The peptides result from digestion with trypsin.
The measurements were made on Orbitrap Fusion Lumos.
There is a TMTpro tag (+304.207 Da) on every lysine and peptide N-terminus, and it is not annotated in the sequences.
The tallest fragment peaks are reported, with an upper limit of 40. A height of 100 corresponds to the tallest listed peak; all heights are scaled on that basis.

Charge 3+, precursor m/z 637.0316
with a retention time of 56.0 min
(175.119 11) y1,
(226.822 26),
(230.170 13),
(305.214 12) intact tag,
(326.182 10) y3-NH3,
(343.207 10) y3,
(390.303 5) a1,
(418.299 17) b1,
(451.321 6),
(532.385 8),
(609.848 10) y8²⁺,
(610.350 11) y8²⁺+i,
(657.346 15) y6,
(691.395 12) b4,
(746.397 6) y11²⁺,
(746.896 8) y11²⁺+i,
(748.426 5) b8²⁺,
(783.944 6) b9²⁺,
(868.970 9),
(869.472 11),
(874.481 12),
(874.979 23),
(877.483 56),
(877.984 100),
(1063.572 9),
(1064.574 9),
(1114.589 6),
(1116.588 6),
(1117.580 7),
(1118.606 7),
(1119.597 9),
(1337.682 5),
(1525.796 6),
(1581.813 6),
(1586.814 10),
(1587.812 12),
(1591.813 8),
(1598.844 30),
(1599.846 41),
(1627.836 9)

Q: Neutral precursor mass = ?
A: The m/z less the proton mass (1.00728), all multiplied by 3, is 1908.073 Da.

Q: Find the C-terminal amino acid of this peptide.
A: Arginine, R.

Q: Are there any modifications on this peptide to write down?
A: Nope.

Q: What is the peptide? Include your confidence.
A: LSADKEGWAPAR (confident)

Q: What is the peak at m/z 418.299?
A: The ion b1 gives the peak at m/z 418.299; it corresponds to the first residue (L), charge 1+.